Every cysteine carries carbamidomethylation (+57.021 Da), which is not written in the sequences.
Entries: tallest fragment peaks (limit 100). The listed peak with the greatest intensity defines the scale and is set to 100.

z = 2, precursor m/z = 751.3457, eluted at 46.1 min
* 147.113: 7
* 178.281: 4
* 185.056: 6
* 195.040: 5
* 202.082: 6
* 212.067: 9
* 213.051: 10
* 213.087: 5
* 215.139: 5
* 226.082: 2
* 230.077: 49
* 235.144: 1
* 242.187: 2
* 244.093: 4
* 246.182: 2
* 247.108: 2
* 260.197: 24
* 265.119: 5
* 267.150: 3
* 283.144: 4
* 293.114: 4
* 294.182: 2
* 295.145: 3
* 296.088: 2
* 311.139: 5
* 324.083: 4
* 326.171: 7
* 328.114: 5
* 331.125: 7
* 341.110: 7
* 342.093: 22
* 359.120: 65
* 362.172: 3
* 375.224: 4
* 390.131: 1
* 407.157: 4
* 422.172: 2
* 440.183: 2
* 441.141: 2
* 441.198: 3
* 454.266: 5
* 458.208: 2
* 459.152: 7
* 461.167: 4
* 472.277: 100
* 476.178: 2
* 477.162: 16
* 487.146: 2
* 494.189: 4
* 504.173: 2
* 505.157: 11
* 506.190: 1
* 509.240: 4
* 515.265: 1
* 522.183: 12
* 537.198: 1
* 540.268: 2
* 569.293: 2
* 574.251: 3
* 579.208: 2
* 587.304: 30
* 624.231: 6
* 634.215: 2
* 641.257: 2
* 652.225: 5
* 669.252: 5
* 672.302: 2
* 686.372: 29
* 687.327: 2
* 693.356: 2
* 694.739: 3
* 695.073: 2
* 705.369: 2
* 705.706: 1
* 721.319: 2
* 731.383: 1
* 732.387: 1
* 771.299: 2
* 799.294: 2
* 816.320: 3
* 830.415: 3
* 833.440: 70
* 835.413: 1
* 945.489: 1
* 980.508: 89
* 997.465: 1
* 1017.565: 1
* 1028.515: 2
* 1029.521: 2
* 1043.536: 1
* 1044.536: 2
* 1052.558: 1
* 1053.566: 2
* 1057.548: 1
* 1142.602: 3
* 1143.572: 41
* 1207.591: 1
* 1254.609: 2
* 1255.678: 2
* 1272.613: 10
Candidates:
  DNEYFFVDPDLK: secure, 99%
Formula: C70H96N14O23; Calculated mass: 1500.6773 Da; Precursor error: -0.3 ppm; Matched intensity: 84%; Bond coverage: 10 of 11; Protein's organism: Homo sapiens
Assigned peaks:
472.28 → y4
980.51 → y8
833.44 → y7
359.12 → b3
230.08 → b2
1143.57 → y9
587.30 → y5
686.37 → y6
260.20 → y2
342.09 → b3-17
522.18 → b4
505.16 → b4-17
213.05 → b2-17
1272.61 → y10
212.07 → b2-18
341.11 → b3-18
326.17 → int(PDL)
147.11 → y1
331.13 → a3
202.08 → a2
652.23 → b5-17
669.25 → b5
454.27 → y4-18
328.11 → int(DPD)
213.09 → int(DP)
265.12 → int(EY-28)
311.14 → int(YF)
293.11 → int(EY)
509.24 → int(FFVD)
494.19 → a4
375.22 → y3
244.09 → int(NE)
283.14 → int(YF-28)
407.16 → int(NEY)
362.17 → int(FVD)
295.15 → int(FF)
267.15 → int(FF-28)
816.32 → b6
441.20 → int(DPDL)
422.17 → int(EYF-18)
458.21 → int(YFF)
569.29 → y5-18
799.29 → b6-17
504.17 → b4-18
641.26 → a5
1254.61 → y10-18
242.19 → y2-18
226.08 → int(NE-18)
440.18 → int(EYF)

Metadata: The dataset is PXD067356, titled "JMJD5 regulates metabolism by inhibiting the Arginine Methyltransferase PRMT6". Species in the dataset: Homo sapiens and Mus musculus. Sample details: genotype: JMJD5 catalytically dead mutant. The protein sample was treated with trypsin for digestion. Tandem mass spectra were obtained on Orbitrap Fusion Lumos by means of HCD fragmentation.